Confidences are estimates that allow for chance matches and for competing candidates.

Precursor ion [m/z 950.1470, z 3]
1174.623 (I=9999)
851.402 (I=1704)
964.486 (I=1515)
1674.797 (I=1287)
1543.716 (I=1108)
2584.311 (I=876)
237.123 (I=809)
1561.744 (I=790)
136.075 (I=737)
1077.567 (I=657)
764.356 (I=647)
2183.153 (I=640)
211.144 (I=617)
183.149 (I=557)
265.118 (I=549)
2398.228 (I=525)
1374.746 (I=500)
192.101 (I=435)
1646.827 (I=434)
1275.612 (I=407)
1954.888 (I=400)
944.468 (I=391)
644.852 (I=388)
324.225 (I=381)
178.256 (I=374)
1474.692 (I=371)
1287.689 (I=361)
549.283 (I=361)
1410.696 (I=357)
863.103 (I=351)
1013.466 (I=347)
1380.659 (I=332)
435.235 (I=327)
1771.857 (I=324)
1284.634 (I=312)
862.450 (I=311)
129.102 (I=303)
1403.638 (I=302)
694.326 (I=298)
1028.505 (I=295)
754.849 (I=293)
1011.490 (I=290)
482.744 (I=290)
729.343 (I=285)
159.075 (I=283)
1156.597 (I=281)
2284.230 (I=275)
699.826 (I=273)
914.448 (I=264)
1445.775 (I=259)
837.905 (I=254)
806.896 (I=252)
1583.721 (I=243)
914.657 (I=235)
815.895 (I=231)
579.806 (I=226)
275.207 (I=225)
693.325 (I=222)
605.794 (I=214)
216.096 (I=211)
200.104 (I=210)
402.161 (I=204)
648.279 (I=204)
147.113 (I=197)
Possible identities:
1) YTNAN[+0.9840]TPDRLQQASLPLLSNTNC[+57.0215]KK - 0.50
2) YTN[+0.9840]ANTPDRLQQASLPLLSNTNC[+57.0215]KK - 0.45
Positional isomers that this scan does not fully resolve.
Measured neutral mass: 2847.419 Da
Assignments under the best match: 129.102: y1-H2O; 136.075: immonium Y; 147.113: y1; 159.075: int(AS); 183.149: int(LP-CO); 200.104: int(QA); 211.144: int(LP); 216.096: int(TN); 237.123: a2; 265.118: b2; 275.207: y2; 324.225: int(LPL); 402.161: int(TNAN[+0.9840]); 435.235: y3; 482.744: y8(2+); 549.283: y4; 693.325: b12-H2O(2+); 729.343: b13-NH3(2+); 837.905: b15(2+); 851.402: y7; 944.468: precursor-NH3(3+); 964.486: y8; 1077.567: y9; 1156.597: y10-H2O; 1174.623: y10; 1287.689: y11; 1374.746: y12; 1403.638: b12; 1445.775: y13; 1474.692: b13; 1543.716: b14-H2O; 1674.797: b15; 1771.857: b16; 2183.153: y19; 2284.230: y20; 2584.311: y23

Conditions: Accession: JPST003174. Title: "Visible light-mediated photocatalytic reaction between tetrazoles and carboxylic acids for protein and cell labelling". The proteins had been digested by trypsin. MS2 fragmentation method: HCD.